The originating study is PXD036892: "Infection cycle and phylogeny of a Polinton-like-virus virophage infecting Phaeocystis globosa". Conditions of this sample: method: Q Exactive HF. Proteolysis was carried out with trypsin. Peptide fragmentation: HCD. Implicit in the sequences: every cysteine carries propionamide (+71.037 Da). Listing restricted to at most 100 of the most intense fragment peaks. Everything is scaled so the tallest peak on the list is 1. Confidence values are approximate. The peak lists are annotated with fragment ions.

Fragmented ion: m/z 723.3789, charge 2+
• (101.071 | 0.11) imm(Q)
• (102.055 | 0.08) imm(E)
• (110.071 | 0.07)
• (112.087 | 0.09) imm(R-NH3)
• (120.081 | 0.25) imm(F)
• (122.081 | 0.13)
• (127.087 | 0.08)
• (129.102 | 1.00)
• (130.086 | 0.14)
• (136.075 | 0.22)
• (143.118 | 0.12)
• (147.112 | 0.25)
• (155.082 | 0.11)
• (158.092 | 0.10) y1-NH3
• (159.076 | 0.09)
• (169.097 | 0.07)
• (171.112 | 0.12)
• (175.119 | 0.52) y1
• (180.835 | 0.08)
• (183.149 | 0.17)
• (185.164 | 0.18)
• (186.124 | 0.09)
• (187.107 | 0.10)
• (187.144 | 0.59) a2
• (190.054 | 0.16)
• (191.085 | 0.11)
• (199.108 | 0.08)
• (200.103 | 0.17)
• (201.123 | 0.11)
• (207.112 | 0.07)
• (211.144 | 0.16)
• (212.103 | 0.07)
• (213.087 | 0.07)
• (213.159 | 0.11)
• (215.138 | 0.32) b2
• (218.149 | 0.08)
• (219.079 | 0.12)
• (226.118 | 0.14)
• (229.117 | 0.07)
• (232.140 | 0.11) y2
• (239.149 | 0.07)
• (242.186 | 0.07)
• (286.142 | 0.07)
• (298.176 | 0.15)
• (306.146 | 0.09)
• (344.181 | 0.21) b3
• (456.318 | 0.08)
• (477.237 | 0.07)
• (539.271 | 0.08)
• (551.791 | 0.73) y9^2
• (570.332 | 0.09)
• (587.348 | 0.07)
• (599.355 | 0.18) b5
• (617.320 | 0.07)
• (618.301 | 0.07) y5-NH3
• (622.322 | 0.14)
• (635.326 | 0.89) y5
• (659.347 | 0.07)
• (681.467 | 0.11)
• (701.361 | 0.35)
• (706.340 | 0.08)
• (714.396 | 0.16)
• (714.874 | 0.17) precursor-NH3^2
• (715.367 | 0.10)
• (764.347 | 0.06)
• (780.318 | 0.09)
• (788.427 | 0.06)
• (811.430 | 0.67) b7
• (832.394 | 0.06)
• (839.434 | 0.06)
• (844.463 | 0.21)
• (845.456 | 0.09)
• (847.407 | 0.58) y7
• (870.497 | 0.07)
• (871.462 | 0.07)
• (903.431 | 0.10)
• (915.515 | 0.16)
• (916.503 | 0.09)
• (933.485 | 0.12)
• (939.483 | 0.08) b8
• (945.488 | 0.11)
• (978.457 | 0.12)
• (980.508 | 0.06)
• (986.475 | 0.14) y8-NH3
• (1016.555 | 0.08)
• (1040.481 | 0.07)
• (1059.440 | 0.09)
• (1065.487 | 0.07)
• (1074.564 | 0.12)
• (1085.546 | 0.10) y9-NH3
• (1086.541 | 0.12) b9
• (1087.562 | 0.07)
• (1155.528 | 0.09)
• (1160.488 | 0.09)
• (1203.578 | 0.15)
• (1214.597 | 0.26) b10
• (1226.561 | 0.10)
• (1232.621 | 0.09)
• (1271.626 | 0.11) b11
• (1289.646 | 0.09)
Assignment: TIEVRPDQFQGR (prob. 0.99)
Theoretical neutral mass: 1444.7423 Da
Error: +0.7 ppm
Matched intensity: 42%
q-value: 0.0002
Protein: RRM domain-containing protein (PANT1444_LOCUS2942, A0A7S0E283)
Neutral mass: 1444.743 Da
Residues whose order the peaks leave open: T1-I2, V4-R5, P6-D7